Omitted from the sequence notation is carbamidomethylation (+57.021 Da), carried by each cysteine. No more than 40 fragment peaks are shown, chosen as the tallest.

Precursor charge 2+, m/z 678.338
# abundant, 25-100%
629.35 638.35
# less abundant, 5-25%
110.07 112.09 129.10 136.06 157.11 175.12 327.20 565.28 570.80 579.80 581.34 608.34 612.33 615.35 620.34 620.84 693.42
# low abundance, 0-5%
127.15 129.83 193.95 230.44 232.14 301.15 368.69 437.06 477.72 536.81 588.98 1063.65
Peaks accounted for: -
Proposed sequence: no reliable match
Neutral mass: 1354.661 Da

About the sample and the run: The origin of the sample is Homo sapiens. Sample conditions: material: cultured cells (cell line). The mass spectrometer used for acquisition was Q Exactive HF.